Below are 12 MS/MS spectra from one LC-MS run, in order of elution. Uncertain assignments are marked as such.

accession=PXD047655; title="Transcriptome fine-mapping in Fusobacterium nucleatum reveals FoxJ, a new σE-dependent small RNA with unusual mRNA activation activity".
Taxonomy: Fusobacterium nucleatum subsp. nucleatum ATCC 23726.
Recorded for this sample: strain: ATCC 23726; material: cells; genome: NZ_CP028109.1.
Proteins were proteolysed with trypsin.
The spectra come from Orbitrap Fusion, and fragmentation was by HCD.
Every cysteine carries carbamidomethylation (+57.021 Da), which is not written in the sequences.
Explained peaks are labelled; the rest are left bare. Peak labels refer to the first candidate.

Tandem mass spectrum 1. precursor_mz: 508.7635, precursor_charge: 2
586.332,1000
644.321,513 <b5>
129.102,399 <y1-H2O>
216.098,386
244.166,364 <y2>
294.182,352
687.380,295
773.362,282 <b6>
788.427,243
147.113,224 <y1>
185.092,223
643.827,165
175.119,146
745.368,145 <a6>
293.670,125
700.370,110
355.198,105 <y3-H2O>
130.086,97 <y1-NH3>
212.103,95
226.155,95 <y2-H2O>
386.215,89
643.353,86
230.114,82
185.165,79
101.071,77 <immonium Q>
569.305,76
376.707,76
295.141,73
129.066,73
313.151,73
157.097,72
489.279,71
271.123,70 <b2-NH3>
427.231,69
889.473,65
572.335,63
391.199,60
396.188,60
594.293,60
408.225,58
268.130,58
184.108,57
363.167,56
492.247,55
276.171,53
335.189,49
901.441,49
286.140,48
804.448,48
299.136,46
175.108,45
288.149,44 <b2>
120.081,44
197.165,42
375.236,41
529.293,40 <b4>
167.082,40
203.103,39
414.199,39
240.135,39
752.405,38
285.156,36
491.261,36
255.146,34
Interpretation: MRIQDEPK
P(correct): 0.99
Apparently also in the isolation window: GATTTPNSIR/2 at m/z 509.27, with 129.066 b2, 175.119 y1, 230.114 b3, 375.236 y3, 489.279 y4, 586.332 y5, 687.380 y6, 788.427 y7, 889.473 y8

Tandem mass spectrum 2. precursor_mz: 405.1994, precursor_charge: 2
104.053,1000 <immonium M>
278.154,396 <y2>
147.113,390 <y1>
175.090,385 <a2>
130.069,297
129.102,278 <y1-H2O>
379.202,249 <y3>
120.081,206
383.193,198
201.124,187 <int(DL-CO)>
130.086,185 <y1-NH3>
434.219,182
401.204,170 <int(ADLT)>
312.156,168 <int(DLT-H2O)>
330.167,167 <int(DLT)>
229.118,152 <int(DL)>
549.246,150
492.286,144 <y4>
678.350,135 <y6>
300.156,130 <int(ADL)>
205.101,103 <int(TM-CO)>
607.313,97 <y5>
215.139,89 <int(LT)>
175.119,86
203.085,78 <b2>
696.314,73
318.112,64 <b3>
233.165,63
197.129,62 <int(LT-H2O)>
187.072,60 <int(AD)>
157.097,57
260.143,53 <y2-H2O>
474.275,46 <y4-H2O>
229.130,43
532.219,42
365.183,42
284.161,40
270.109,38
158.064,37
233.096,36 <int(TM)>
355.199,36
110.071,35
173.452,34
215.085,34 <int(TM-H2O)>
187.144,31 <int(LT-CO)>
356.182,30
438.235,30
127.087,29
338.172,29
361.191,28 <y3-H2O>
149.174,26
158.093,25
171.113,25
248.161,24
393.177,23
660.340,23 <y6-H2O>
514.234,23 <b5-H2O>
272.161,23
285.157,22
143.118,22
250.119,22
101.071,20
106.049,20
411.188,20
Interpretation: MADLTMK
P(correct): 0.99

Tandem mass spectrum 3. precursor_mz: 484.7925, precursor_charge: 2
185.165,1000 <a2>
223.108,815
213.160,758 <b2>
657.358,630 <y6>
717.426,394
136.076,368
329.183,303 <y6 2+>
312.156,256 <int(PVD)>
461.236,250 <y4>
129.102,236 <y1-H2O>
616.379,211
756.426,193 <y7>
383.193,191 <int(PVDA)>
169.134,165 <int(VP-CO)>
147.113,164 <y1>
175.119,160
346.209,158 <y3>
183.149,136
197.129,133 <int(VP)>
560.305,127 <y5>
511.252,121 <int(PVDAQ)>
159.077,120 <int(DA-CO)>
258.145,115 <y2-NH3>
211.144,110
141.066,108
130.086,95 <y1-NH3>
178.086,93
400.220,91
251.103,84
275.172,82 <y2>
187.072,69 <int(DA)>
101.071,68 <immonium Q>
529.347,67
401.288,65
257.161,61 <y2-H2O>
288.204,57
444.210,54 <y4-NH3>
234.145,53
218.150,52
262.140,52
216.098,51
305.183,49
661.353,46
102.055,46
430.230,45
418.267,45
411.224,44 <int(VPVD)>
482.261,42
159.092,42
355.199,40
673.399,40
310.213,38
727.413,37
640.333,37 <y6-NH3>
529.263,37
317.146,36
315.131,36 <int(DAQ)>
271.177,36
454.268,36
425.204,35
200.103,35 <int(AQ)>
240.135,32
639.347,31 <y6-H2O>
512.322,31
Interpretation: LVVPVDAQK
P(correct): 0.99

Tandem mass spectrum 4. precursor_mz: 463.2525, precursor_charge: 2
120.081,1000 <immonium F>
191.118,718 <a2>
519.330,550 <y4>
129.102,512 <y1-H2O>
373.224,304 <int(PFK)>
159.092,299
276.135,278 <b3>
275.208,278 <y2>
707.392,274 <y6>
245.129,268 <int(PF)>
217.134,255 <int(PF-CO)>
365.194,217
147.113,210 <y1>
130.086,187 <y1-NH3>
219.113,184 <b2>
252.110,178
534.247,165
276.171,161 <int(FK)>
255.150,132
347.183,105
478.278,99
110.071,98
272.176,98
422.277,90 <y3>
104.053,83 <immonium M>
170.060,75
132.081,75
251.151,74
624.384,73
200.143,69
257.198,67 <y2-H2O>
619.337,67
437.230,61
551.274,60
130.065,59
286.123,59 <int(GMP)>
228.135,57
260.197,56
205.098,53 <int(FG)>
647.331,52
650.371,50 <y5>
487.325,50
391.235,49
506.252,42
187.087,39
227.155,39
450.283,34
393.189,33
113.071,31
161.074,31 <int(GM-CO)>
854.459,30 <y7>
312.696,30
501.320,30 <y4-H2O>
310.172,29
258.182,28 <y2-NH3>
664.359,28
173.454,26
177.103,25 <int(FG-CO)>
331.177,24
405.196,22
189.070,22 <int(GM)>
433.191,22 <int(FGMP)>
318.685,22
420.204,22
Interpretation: AFGMPFKK
P(correct): 0.99
Apparently also in the isolation window: WLHNIIK/2 at m/z 462.28, with 260.197 y2, 437.230 b3, 487.325 y4, 551.274 b4, 624.384 y5, 664.359 b5

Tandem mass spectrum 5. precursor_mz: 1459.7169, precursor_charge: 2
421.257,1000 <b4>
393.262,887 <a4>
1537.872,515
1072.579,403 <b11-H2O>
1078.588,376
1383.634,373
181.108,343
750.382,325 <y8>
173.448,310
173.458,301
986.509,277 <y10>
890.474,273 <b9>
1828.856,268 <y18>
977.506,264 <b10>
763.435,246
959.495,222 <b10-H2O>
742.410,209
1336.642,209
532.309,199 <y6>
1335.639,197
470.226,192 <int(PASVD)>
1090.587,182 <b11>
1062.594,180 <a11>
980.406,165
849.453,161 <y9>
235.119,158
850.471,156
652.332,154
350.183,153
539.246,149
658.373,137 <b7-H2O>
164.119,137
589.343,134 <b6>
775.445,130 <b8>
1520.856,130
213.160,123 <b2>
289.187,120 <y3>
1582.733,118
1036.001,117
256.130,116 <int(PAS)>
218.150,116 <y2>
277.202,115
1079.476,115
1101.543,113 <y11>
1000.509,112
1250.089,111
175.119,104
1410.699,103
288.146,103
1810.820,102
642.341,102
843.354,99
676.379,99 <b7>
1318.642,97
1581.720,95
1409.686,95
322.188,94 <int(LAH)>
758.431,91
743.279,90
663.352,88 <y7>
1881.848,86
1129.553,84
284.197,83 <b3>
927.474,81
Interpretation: VLAHPASVDSIPTSANQEDHVSMGSVAAK
P(correct): 0.99

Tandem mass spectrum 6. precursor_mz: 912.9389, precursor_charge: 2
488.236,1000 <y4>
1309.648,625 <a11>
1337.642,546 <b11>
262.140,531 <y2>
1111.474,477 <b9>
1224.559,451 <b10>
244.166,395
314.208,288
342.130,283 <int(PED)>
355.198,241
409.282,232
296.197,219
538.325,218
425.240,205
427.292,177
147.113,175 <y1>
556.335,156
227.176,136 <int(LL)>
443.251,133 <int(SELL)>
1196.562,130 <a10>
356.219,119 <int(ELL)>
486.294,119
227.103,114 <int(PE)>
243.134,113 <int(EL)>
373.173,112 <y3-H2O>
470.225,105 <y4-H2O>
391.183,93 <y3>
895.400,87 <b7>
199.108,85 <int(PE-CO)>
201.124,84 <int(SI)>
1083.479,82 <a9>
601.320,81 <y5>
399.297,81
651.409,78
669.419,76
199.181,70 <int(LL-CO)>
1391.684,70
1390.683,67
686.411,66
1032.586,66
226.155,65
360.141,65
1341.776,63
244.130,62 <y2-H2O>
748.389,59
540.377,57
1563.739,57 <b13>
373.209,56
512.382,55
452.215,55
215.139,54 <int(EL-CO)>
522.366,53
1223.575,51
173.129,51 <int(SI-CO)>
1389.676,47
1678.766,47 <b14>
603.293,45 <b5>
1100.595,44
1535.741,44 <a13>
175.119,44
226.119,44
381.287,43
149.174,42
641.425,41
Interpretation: MSIDRYESELLPEDK
P(correct): 0.99

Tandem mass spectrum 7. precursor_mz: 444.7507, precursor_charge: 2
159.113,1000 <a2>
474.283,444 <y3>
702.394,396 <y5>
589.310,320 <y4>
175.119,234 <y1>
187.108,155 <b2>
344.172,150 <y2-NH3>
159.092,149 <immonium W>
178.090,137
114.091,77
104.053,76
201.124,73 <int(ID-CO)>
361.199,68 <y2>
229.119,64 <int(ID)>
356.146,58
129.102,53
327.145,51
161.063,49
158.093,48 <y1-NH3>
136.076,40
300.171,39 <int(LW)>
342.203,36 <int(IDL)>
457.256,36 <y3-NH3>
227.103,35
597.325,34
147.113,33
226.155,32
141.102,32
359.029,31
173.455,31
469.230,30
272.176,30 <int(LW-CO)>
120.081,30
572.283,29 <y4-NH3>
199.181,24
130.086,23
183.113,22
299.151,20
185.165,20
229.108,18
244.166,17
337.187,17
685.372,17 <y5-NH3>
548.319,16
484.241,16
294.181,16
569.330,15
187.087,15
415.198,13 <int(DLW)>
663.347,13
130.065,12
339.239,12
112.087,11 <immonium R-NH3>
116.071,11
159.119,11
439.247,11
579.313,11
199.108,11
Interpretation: SVIDLWR
P(correct): 0.99

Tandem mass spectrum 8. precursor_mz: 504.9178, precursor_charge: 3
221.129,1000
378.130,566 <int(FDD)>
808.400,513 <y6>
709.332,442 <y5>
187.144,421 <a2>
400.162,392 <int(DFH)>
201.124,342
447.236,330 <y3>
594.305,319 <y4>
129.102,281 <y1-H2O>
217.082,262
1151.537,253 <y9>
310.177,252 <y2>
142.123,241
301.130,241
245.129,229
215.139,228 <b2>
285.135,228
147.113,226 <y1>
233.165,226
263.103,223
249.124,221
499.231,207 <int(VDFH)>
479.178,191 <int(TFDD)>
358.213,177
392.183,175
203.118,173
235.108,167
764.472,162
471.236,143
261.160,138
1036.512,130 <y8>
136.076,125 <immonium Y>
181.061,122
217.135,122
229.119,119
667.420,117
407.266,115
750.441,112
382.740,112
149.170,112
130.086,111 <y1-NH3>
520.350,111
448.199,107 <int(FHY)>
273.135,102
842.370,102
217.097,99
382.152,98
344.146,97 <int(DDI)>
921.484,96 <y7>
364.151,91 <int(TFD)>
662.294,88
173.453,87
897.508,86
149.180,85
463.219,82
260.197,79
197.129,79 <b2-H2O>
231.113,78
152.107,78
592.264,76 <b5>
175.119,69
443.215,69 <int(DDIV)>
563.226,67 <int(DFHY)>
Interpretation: ITFDDIVDFHYK
P(correct): 0.99

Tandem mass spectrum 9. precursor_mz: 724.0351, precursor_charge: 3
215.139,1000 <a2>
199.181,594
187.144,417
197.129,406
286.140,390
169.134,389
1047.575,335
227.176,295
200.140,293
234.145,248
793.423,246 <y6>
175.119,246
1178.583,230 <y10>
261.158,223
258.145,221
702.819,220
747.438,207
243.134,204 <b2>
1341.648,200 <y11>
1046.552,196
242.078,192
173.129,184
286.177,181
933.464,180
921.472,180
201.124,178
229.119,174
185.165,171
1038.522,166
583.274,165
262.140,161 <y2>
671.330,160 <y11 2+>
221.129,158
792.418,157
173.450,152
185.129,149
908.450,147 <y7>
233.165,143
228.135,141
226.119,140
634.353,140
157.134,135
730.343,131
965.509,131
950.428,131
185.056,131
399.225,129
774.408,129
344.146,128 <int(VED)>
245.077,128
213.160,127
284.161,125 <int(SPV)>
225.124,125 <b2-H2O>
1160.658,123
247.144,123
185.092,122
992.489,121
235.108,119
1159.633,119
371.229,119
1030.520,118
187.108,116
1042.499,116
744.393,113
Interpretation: EISPVFGVYGNVDFRVEDK
P(correct): 0.45
Could also be: ELSPVFGVYGNVDFRVEDK (confidence 0.45)

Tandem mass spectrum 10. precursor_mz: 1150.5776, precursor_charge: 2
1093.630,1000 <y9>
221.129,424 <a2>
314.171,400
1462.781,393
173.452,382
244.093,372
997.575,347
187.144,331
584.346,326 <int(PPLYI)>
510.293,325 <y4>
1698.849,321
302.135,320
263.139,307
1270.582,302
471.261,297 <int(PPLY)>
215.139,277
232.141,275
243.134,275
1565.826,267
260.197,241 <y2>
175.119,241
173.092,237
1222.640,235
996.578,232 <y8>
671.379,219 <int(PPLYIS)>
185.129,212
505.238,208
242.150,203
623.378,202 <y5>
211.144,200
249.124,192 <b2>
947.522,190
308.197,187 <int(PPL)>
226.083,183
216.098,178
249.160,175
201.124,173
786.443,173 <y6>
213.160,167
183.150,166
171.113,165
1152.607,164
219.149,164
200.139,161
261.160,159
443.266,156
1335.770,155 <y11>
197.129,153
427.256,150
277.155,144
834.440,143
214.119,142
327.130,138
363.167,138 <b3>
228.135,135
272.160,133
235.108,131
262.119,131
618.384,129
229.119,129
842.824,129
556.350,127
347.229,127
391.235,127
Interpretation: TFNENETEIEPPLYISYLK
P(correct): 0.90

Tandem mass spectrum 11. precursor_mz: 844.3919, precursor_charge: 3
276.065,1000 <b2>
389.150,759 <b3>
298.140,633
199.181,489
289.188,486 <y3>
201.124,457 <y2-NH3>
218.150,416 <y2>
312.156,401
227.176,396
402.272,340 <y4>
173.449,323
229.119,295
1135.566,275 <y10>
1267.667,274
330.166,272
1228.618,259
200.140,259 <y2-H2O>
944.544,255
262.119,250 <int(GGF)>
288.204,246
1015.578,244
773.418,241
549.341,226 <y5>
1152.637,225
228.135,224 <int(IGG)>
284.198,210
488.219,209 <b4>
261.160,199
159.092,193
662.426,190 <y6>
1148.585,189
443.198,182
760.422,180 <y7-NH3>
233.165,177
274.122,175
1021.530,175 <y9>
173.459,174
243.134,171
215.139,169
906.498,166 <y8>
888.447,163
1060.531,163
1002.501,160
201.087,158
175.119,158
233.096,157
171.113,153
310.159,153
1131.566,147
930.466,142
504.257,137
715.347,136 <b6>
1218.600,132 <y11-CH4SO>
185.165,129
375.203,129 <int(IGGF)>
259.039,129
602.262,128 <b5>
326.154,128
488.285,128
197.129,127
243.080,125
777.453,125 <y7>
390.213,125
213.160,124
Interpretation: DCLVNIGGFLCM[Oxidation]NDEDLFLAAK
P(correct): 0.99

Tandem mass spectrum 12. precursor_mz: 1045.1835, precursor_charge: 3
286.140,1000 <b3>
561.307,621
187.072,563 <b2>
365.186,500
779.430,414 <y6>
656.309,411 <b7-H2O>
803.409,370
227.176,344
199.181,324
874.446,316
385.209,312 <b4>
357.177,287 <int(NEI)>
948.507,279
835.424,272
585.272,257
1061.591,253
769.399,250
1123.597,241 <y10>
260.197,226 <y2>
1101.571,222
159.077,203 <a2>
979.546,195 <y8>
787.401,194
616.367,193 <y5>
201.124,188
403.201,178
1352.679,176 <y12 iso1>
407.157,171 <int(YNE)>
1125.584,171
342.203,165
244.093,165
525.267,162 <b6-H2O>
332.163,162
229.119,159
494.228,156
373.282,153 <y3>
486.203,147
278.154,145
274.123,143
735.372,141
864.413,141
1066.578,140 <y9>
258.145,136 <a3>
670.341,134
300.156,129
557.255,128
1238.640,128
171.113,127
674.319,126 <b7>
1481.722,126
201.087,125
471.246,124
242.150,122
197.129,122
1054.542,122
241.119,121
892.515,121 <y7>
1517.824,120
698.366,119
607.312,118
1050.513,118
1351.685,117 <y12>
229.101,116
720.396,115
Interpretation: DAVVASMVIAEM[Oxidation]ATTFENNGSSIYNEIIK
P(correct): 0.85
Could also be: something unlisted (confidence 0.15)
Apparently also in the isolation window: LIDEVGAENIAYVCLAVTVNLAGGQPVSMK/3 at m/z 1044.55, with 227.176 b2, 278.154 y2, 342.203 b3, 365.186 y3, 471.246 b4, 561.307 y5, 803.409 y8, 874.446 y9, 1054.542 b10, 1101.571 y11, 1125.584 b11